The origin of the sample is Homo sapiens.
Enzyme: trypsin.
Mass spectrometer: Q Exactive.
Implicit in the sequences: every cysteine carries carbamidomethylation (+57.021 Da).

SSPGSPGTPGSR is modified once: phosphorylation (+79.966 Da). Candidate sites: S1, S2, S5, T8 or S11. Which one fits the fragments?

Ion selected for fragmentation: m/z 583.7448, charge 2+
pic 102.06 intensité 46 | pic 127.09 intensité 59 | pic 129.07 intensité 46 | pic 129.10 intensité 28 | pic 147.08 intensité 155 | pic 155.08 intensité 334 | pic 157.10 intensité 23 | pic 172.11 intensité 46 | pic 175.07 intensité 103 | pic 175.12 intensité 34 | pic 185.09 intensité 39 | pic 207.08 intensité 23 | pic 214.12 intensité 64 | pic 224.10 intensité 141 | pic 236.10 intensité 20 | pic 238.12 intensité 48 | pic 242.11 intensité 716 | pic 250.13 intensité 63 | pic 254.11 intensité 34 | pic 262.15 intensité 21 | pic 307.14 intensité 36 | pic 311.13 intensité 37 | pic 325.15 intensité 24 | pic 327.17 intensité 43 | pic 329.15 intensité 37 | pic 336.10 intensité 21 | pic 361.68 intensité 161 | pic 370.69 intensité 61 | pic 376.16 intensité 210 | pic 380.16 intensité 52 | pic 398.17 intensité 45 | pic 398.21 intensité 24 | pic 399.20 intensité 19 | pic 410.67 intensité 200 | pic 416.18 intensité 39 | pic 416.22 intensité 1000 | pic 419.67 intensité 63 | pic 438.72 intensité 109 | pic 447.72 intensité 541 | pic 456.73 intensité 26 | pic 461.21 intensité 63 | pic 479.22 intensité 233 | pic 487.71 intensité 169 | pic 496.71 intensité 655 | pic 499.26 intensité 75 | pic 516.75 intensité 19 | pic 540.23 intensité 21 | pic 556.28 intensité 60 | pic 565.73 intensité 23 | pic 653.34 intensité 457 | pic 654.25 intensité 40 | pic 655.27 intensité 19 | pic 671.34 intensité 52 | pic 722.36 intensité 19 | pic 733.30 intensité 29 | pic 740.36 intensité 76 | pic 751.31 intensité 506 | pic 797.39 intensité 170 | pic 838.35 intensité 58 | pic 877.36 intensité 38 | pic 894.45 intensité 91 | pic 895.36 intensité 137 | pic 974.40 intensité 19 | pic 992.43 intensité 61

The modification resides on T8; written in full, SSPGSPGT(ph)PGSR. With the modification on T8 there is a fit to y7++ at 376.16, y6 at 654.25 and y7 at 751.31; with it on S5 there is not. Compatible with y2 at 262.15 and y4 at 416.22: T8. Not compatible: S11. Localization to T8 is in line with y7++ at 376.16, y10++ at 496.71 and y7 at 751.31; localization to S2 is not.

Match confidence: very high
What each peak is: y1 at 175.12 | y2 at 262.15 | y4 at 416.22 | y6 at 654.25 | y7 at 751.31 | y7++ at 376.16 | y8 at 838.35 | y8++ at 419.67 | y9 at 895.36 | y10 at 992.43 | y10++ at 496.71 | y11++ at 540.23 | b2 at 175.07 | b4 at 329.15 | b5 at 416.18 | y4-H2O at 398.21 | y4-NH3 at 399.20 | y5-H3PO4 at 499.26 | y6-H3PO4 at 556.28 | y7-H3PO4 at 653.34 | y7-H2O at 733.30 | y7-H3PO4++ at 327.17 | y8-H3PO4 at 740.36 | y8-H3PO4++ at 370.69 | y8-H2O++ at 410.67 | y9-H3PO4 at 797.39 | y9-H2O at 877.36 | y10-H3PO4 at 894.45 | y10-H2O at 974.40 | y10-H3PO4++ at 447.72 | y10-H2O++ at 487.71 | b3-H2O at 254.11 | b4-H2O at 311.13 | b5-H2O at 398.17 | a2 at 147.08 | int(PG-CO) at 127.09 | int(PG) at 155.08 | int(SP-CO) at 157.10 | int(SP) at 185.09 | int(SPG-H2O) at 224.10 | int(SPG) at 242.11 | int(PGT(ph)) at 336.10